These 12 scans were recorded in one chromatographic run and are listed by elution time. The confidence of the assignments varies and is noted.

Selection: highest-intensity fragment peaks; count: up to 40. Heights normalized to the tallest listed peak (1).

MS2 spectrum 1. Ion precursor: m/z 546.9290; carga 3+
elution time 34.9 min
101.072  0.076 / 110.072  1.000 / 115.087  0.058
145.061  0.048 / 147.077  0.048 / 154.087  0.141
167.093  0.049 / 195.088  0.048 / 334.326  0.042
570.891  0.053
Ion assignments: no ion series assigned
Putative peptide: [+229.1629]-DTVM[+15.9949]SM[+15.9949]MYTVVT (prob. 0.25); else [+229.1629]-DTVM[+15.9949]SMM[+15.9949]YTVVT (prob. 0.20); else [+229.1629]-DTVMSM[+15.9949]M[+15.9949]YTVVT (prob. 0.15)
Positional isomers that this scan does not fully resolve.

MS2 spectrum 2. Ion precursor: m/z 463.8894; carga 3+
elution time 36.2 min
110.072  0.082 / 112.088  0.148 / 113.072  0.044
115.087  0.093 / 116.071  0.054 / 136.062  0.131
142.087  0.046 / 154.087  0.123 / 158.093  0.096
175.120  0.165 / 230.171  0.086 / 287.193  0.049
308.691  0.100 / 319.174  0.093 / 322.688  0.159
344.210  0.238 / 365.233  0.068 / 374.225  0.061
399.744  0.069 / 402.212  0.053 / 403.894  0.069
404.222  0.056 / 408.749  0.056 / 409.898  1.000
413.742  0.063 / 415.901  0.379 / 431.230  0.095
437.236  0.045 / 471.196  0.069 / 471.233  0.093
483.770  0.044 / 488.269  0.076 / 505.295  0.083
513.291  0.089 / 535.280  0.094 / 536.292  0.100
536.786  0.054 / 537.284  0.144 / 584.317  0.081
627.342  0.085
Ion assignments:
| m/z | ion |
|---|---|
| 112.09 | imm. R-NH3 |
| 158.09 | y1-NH3 |
| 175.12 | y1 |
| 230.17 | tag ion |
| 287.19 | b1 |
| 319.17 | y3 |
| 322.69 | b4++ |
| 374.23 | b2 |
| 402.21 | y4-CH4SO |
| 413.74 | b6-H3PO4++ |
| 431.23 | parent-H3PO4+++ |
| 488.27 | b3 |
| 627.34 | b4-NH3 |
Putative peptide: [+229.1629]-GSNRLS[+79.9663]M[+15.9949]GSR (prob. 0.95)
Chemical formula: C48[13C]4H94N18[15N]O21PS | Precursor mass error: +2.1 ppm | Matched intensity: 26% | From protein: Sterile alpha motif domain-containing protein 14 (Samd14, Q8K070)

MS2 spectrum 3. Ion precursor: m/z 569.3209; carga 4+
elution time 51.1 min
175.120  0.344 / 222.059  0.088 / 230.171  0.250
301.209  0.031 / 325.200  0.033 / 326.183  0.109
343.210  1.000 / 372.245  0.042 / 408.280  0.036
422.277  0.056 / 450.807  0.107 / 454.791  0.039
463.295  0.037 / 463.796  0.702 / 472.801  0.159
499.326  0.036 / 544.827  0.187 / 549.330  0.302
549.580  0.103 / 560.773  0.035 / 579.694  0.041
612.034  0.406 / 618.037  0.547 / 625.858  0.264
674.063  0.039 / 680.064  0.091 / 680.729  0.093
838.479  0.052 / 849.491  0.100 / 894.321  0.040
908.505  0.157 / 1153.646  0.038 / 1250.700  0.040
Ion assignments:
| m/z | ion |
|---|---|
| 175.12 | y1 |
| 230.17 | tag ion |
| 301.21 | b1 |
| 325.20 | y3-H2O |
| 326.18 | y3-NH3 |
| 343.21 | y3 |
| 372.25 | b2 |
| 422.28 | b4++ |
| 463.80 | b5-H3PO4++ |
| 544.83 | parent-H3PO4++++ |
| 625.86 | y10++ |
| 1153.65 | y9 |
| 1250.70 | y10 |
Putative peptide: [+229.1629]-AANK[+229.1629]T[+79.9663]PPK[+229.1629]SPGDPAR (prob. 0.99)
Chemical formula: C88[13C]12H168N24[15N]3O30P | Precursor mass error: +1.9 ppm | Matched intensity: 55% | From protein: Tubulin polymerization-promoting protein (Tppp, Q7TQD2)

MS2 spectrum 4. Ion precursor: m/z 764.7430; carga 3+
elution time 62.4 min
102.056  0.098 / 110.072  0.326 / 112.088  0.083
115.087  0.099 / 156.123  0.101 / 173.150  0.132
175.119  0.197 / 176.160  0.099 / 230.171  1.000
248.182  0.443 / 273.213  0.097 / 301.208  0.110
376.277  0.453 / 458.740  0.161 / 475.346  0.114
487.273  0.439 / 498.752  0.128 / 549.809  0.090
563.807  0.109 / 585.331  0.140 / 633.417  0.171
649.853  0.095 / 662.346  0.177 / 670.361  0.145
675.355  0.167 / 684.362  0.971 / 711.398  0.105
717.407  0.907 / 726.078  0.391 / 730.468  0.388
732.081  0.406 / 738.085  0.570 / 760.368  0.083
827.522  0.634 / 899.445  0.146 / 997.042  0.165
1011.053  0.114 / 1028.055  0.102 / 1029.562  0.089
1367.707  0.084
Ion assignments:
| m/z | ion |
|---|---|
| 102.06 | imm. E |
| 112.09 | imm. R-NH3 |
| 230.17 | tag ion |
| 273.21 | a1 |
| 301.21 | b1 |
| 376.28 | y1 |
| 458.74 | b7++ |
| 475.35 | y2 |
| 487.27 | b3 |
| 498.75 | b8-NH3++ |
| 563.81 | b9++ |
| 633.42 | y4 |
| 649.85 | b11++ |
| 684.36 | b12-H3PO4++ |
| 730.47 | y5 |
| 732.08 | parent-H3PO4+++ |
| 760.37 | b6 |
| 827.52 | y6 |
| 899.45 | b7-NH3 |
| 1367.71 | b12-H3PO4 |
Putative peptide: [+229.1629]-AADSGERPLATS[+79.9663]PPGTVK[+229.1629] (prob. 0.95)
Chemical formula: C90[13C]8H165N24[15N]2O34P | Precursor mass error: +6.3 ppm | Matched intensity: 56% | From protein: Protein Wiz (Wiz, O88286)

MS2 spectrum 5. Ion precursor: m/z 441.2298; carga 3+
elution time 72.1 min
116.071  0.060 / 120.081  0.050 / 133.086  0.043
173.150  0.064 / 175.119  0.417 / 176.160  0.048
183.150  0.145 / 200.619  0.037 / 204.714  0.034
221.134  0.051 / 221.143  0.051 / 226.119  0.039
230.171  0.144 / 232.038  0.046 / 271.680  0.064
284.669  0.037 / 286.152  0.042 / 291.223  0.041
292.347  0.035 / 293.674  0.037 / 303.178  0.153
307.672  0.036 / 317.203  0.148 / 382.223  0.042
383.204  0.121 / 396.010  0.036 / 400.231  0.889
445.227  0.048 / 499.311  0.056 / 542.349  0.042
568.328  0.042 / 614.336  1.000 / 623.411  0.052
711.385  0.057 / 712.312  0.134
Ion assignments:
| m/z | ion |
|---|---|
| 175.12 | y1 |
| 200.62 | y3++ |
| 226.12 | int PQ |
| 230.17 | tag ion |
| 286.15 | y2-NH3 |
| 303.18 | y2 |
| 317.20 | b1 |
| 382.22 | y3-H2O |
| 383.20 | y3-NH3 |
| 400.23 | y3 |
| 499.31 | b3-H3PO4 |
| 614.34 | b4-H3PO4 |
| 711.39 | b5-H3PO4 |
| 712.31 | b4 |
Putative peptide: [+229.1629]-SLS[+79.9663]DPIPQR (prob. 0.98)
Chemical formula: C51[13C]4H94N14[15N]O20P | Precursor mass error: +2.6 ppm | Matched intensity: 76% | From protein: Rho guanine nucleotide exchange factor 17 (Arhgef17, Q80U35)

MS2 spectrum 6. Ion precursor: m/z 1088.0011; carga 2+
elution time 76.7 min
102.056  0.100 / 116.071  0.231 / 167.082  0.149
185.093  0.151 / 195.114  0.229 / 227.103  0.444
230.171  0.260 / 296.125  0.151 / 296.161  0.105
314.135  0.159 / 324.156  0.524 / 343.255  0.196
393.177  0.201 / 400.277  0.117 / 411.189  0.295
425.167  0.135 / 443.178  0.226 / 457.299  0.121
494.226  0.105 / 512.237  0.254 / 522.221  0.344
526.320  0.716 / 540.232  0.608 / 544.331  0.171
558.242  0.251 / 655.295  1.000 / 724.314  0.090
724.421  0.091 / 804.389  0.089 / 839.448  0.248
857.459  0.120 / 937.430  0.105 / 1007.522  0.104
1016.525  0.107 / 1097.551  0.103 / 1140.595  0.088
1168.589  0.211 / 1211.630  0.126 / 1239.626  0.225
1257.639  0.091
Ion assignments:
| m/z | ion |
|---|---|
| 102.06 | imm. E |
| 116.07 | y1 |
| 167.08 | int SP-H2O |
| 185.09 | int SP |
| 195.11 | int PP |
| 227.10 | y2-H2O |
| 230.17 | tag ion |
| 314.14 | y3-H2O |
| 324.16 | int PPE |
| 343.26 | b1 |
| 400.28 | b2 |
| 411.19 | int PPES |
| 443.18 | y4-H2O |
| 457.30 | b3 |
| 526.32 | b4-H2O |
| 540.23 | y5-H2O |
| 544.33 | b4 |
| 558.24 | y5 |
| 655.30 | y6 |
| 724.31 | y7-H3PO4 |
| 724.42 | b6-H2O |
| 839.45 | b7-NH3 |
| 1097.55 | b10-NH3 |
| 1168.59 | b11-NH3 |
| 1239.63 | b12-NH3 |
Putative peptide: [+229.1629]-LGGSPTNGNSAAPS[+79.9663]PPESEP (prob. 0.90)
Chemical formula: C85[13C]4H141N23[15N]O37P | Precursor mass error: +6.7 ppm | Matched intensity: 76% | From protein: Diphosphoinositol polyphosphate phosphohydrolase 3-alpha (Nudt10, P0C027)

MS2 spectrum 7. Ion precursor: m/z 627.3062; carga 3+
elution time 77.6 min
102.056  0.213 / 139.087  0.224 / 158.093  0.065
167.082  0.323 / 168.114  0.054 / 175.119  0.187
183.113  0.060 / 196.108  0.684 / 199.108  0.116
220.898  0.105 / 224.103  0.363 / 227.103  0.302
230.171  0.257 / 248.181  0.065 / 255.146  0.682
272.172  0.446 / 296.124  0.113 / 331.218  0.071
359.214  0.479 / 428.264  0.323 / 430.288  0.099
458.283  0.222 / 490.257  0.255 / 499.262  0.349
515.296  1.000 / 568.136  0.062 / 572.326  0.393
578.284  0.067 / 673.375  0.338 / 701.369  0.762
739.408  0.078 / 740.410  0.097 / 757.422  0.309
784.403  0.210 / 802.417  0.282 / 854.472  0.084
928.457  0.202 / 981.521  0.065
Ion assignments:
| m/z | ion |
|---|---|
| 102.06 | imm. E |
| 158.09 | y1-NH3 |
| 175.12 | y1 |
| 199.11 | int PE-CO |
| 227.10 | int PE |
| 230.17 | tag ion |
| 255.15 | y2-NH3 |
| 272.17 | y2 |
| 331.22 | a1 |
| 359.21 | b1 |
| 428.26 | y4 |
| 430.29 | a2 |
| 458.28 | b2 |
| 572.33 | b4 |
| 673.38 | a5 |
| 701.37 | b5 |
| 739.41 | y7-H2O |
| 757.42 | y7 |
| 784.40 | b6-H2O |
| 802.42 | b6 |
| 854.47 | y8 |
| 928.46 | b8-H3PO4 |
Putative peptide: [+229.1629]-EVGGETGS[+79.9663]PELSGVPR (prob. 0.98)
Chemical formula: C73[13C]4H128N20[15N]O31P | Precursor mass error: +2.1 ppm | Matched intensity: 61% | From protein: Brevican core protein (Bcan, Q61361)

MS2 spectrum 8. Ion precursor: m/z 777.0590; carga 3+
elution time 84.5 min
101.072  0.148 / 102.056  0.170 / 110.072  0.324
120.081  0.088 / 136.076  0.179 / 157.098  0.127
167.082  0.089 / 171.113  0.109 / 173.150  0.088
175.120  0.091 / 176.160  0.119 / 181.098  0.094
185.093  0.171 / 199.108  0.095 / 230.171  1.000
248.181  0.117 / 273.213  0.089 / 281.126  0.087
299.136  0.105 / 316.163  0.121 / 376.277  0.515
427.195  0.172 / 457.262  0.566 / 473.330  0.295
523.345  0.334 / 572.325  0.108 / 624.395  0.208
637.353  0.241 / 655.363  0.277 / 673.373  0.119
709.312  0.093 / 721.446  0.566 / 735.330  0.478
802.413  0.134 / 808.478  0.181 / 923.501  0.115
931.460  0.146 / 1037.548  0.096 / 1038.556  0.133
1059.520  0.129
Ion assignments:
| m/z | ion |
|---|---|
| 101.07 | imm. Q |
| 120.08 | imm. F |
| 157.10 | int PS-CO |
| 167.08 | int PS-H2O |
| 171.11 | int PT-CO |
| 181.10 | int PT-H2O |
| 185.09 | int PS |
| 199.11 | int PT |
| 230.17 | tag ion |
| 281.13 | int PSN-H2O |
| 299.14 | int PSN |
| 376.28 | y1 |
| 427.20 | int PSNQ |
| 457.26 | b3-H3PO4 |
| 523.35 | y2 |
| 624.40 | y3 |
| 655.36 | b5-H3PO4 |
| 721.45 | y4 |
| 735.33 | b5-H2O |
| 808.48 | y5 |
| 923.50 | y6 |
| 1037.55 | y7 |
Putative peptide: [+229.1629]-TGS[+79.9663]PTPSNQLNDSPTFK[+229.1629] (prob. 0.55); else [+229.1629]-TGSPTPS[+79.9663]NQLNDSPTFK[+229.1629] (prob. 0.25); else [+229.1629]-TGSPT[+79.9663]PSNQLNDSPTFK[+229.1629] (prob. 0.10)
Positional isomers that this scan does not fully resolve.
From protein: Histone-lysine N-methyltransferase SETD2 (Setd2, E9Q5F9)

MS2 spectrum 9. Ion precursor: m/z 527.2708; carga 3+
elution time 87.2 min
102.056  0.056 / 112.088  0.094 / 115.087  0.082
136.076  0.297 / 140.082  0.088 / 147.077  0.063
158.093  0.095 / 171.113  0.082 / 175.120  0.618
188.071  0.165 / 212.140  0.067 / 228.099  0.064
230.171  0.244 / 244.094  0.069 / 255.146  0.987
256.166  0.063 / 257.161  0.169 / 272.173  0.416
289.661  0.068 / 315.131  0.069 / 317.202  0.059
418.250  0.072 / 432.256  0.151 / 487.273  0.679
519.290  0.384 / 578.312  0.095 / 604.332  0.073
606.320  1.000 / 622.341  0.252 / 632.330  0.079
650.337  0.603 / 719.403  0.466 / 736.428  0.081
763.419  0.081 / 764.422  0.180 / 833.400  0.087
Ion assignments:
| m/z | ion |
|---|---|
| 112.09 | imm. R-NH3 |
| 136.08 | imm. Y |
| 158.09 | y1-NH3 |
| 171.11 | int AV |
| 175.12 | y1 |
| 230.17 | tag ion |
| 257.16 | y2-NH3 |
| 317.20 | b1 |
| 418.25 | b2 |
| 432.26 | y4 |
| 487.27 | b3-H3PO4 |
| 519.29 | y5 |
| 606.32 | y6 |
| 650.34 | b4-H3PO4 |
| 719.40 | y7 |
| 763.42 | b5-H3PO4 |
Putative peptide: [+229.1629]-STS[+79.9663]YLLSSSAVR (prob. 0.95)
Chemical formula: C62[13C]4H112N16[15N]O25P | Precursor mass error: +3.1 ppm | Matched intensity: 62% | From protein: Neuromedin-B receptor (Nmbr, O54799)

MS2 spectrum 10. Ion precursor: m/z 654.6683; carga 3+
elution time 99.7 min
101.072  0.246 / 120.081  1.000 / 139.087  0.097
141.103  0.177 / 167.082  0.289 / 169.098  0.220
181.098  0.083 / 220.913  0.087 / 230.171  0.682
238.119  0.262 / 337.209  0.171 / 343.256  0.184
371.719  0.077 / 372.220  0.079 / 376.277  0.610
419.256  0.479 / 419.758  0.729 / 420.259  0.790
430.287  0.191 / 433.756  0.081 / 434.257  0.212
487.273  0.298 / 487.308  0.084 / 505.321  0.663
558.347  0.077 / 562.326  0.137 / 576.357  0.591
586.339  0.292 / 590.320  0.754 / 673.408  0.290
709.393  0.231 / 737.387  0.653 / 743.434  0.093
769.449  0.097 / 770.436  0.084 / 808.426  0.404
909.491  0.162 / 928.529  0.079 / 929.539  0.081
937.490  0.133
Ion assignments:
| m/z | ion |
|---|---|
| 101.07 | imm. Q |
| 120.08 | imm. F |
| 141.10 | int PA-CO |
| 169.10 | int PA |
| 230.17 | tag ion |
| 337.21 | y4++ |
| 343.26 | b1 |
| 371.72 | y5-H3PO4++ |
| 376.28 | y1 |
| 430.29 | b2 |
| 487.31 | y2-H2O |
| 505.32 | y2 |
| 558.35 | y3-H2O |
| 562.33 | a3 |
| 576.36 | y3 |
| 590.32 | b3 |
| 673.41 | y4 |
| 709.39 | a4 |
| 737.39 | b4 |
| 808.43 | b5 |
| 928.53 | y7-H3PO4 |
| 929.54 | y7-H3PO4 isotope |
Putative peptide: [+229.1629]-LSC[+57.0215]FAQSVS[+79.9663]PAEK[+229.1629] (prob. 0.85); else [+229.1629]-LSC[+57.0215]FAQS[+79.9663]VSPAEK[+229.1629] (prob. 0.10)
Positional isomers that this scan does not fully resolve.
Chemical formula: C77[13C]8H139N18[15N]2O28PS | Precursor mass error: +4.9 ppm | Matched intensity: 64% | From protein: Fascin (Fscn1, Q61553)

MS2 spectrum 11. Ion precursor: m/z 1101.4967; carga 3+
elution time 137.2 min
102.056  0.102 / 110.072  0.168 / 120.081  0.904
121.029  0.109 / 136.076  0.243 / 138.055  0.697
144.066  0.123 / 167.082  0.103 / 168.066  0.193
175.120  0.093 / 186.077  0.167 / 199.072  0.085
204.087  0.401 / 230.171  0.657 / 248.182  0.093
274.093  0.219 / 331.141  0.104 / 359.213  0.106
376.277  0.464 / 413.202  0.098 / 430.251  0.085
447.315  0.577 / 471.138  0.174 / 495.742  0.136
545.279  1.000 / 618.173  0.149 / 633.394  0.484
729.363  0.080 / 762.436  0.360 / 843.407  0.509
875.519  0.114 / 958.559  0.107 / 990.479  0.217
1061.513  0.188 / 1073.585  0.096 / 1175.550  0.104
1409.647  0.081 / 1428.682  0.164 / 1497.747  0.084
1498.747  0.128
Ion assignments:
| m/z | ion |
|---|---|
| 102.06 | imm. E |
| 120.08 | imm. F |
| 136.08 | imm. Y |
| 230.17 | tag ion |
| 359.21 | b1 |
| 376.28 | y1 |
| 430.25 | b2 |
| 447.32 | y2 |
| 545.28 | b3 |
| 633.39 | y3 |
| 729.36 | b5 |
| 762.44 | y4 |
| 843.41 | b6 |
| 875.52 | y5 |
| 958.56 | y6-CH4SO |
| 990.48 | b7 |
| 1061.51 | b8 |
| 1073.59 | y7-CH4SO |
| 1175.55 | b9 |
| 1409.65 | b11 |
Putative peptide: [+229.1629]-EADPSNFANFSAYPS[+79.9663]EEDM[+15.9949]IEWAK[+229.1629] (prob. 0.40); else [+229.1629]-EADPSNFANFSAY[+79.9663]PSEEDM[+15.9949]IEWAK[+229.1629] (prob. 0.35); else [+229.1629]-EADPSNFANFS[+79.9663]AYPSEEDM[+15.9949]IEWAK[+229.1629] (prob. 0.20)
Positional isomers that this scan does not fully resolve.
From protein: Epidermal growth factor receptor substrate 15 (Eps15, P42567)

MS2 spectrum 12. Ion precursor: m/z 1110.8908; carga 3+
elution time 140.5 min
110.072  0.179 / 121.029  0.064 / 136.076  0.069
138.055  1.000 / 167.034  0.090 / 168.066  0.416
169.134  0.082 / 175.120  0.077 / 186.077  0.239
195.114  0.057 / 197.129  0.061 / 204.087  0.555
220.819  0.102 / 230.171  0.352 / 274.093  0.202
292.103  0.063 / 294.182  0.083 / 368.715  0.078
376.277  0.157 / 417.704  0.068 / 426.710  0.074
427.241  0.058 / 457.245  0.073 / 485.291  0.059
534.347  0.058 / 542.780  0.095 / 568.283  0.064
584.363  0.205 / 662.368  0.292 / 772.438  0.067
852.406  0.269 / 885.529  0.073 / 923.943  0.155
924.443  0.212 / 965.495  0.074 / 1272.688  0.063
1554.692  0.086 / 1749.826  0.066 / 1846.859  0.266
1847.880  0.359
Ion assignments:
| m/z | ion |
|---|---|
| 136.08 | imm. Y |
| 175.12 | y1 |
| 230.17 | tag ion |
| 294.18 | int PPV |
| 457.25 | int PPVY |
| 485.29 | b3-H3PO4 |
| 584.36 | b4-H3PO4 |
| 662.37 | y5 |
| 772.44 | b6-H3PO4 |
| 852.41 | b6-H2O |
| 885.53 | b7-H3PO4 |
| 923.94 | y15++ |
| 924.44 | y15++ isotope |
| 965.50 | b7-H2O |
| 1749.83 | y14 |
Putative peptide: [+229.1629]-SVS[+79.9663]VTSITSTVLPPVYNQQNEDTC[+57.0215]IIR (prob. 0.45); else [+229.1629]-S[+79.9663]VSVTSITSTVLPPVYNQQNEDTC[+57.0215]IIR (prob. 0.35)
Positional isomers that this scan does not fully resolve.
From protein: Ral guanine nucleotide dissociation stimulator-like 1 (Rgl1, Q60695)

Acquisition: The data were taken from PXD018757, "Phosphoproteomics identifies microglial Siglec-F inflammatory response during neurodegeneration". Taxon: Mus musculus. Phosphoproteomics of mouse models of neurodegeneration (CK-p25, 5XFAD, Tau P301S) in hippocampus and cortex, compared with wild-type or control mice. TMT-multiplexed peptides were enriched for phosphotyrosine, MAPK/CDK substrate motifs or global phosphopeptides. Experimental condition: method: TMT labelled, phosphopeptide enrichment, LC-MS/MS. Protease for the digest: trypsin. Fragmentation technique: HCD.